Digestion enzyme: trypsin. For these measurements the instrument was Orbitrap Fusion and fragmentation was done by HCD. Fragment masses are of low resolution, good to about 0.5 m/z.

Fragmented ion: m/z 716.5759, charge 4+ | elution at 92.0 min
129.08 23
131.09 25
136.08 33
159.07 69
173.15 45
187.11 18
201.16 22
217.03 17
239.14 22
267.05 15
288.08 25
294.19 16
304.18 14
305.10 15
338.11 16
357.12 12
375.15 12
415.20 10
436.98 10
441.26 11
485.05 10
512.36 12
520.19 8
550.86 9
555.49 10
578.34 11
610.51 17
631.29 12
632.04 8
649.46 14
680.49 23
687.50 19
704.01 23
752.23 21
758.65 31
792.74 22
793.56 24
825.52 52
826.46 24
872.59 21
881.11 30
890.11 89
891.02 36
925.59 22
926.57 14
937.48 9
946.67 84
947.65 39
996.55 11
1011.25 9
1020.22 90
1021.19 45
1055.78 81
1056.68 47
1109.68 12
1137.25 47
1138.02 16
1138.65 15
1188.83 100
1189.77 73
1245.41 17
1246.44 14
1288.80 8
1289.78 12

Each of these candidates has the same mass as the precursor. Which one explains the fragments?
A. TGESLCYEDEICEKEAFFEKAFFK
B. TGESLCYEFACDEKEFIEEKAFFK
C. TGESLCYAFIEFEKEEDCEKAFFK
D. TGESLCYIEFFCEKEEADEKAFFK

C (TGESLCYAFIEFEKEEDCEKAFFK). In terms of matched b and y ions, the counts are 15 for A, 17 for B, 26 for C and 17 for D.

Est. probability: 99%
Explained peaks:
- 129.08: y1-18
- 131.09: a2
- 136.08: imm. Y
- 159.07: b2
- 288.08: b3
- 294.19: y2
- 357.12: b4-18
- 375.15: b4
- 436.98: y7^2
- 441.26: y3
- 512.36: y4
- 550.86: y13^3
- 680.49: y16^3
- 687.50: y11^2
- 758.65: y18^3
- 792.74: y19^3
- 825.52: y13^2
- 872.59: y7
- 890.11: y14^2
- 946.67: y15^2
- 996.55: b17^2
- 1020.22: y16^2
- 1055.78: y17^2
- 1137.25: y18^2
- 1188.83: y19^2
- 1245.41: y10 or y20^2
- 1288.80: y21^2